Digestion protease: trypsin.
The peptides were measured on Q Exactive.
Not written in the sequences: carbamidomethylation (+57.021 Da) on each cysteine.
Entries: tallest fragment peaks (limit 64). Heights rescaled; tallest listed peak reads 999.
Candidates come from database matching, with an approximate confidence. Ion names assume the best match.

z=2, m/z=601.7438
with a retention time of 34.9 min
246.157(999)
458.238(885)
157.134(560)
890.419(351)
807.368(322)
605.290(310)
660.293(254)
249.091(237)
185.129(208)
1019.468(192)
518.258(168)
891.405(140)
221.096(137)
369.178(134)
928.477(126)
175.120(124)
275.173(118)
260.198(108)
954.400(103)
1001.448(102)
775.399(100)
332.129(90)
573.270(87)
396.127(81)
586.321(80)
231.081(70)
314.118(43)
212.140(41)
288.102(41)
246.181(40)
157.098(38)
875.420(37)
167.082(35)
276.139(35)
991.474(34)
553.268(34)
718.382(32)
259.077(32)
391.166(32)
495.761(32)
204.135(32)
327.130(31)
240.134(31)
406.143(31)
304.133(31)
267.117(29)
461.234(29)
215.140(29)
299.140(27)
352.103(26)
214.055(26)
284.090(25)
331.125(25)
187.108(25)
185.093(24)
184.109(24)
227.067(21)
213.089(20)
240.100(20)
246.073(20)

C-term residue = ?
The residue is arginine (R).

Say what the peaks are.
y1 at 175.12, b2-CH4SO at 185.09, internal-DP at 213.09, a2 at 221.10, b2-H2O at 231.08, y2 at 246.16, b2 at 249.09, b3-CH4SO at 332.13, b3 at 396.13, y4 at 458.24, y5 at 573.27, y6 at 660.29, y7 at 807.37, y8 at 954.40

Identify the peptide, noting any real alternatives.
M(+15.99)TM(+15.99)FSDPDAR 0.99

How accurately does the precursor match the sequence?
-1.1 ppm, based on a calculated m/z of 601.7445.

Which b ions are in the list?
b2 and b3.